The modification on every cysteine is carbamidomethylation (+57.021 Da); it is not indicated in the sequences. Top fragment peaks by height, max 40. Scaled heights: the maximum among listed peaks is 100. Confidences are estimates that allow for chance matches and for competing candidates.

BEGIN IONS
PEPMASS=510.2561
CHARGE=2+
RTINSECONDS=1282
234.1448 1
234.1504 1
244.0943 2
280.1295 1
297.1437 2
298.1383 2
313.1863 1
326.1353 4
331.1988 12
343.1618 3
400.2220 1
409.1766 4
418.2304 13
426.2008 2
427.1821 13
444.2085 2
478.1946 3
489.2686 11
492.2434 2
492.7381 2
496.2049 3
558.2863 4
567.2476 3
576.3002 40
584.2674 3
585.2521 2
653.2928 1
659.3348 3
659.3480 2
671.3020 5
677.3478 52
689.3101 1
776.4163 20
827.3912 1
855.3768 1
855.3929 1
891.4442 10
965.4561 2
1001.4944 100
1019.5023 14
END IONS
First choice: QDVTSASPSK 0.99
Molecular formula: C41H70N12O18
Mass error: +4.5 ppm
Matched intensity: 62%
Bonds covered: 8 of 9
Observed mass: 1018.498 Da
Stretches of unproven order: S9-K10
Fragment ions:
mz,ion
234.1448,y2
331.1988,y3
418.2304,y4
489.2686,y5
576.3002,y6
677.3478,y7
776.4163,y8
891.4442,y9
244.0943,b2
343.1618,b3
444.2085,b4
689.3101,b7
313.1863,y3-H2O
400.2220,y4-H2O
558.2863,y6-H2O
659.3348,y7-H2O
326.1353,b3-NH3
426.2008,b4-H2O
427.1821,b4-NH3
584.2674,b6-H2O
585.2521,b6-NH3
671.3020,b7-H2O
1019.5023,p

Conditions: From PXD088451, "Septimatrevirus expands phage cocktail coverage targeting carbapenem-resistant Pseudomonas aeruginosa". Digestion enzyme: trypsin. MS used: timsTOF HT.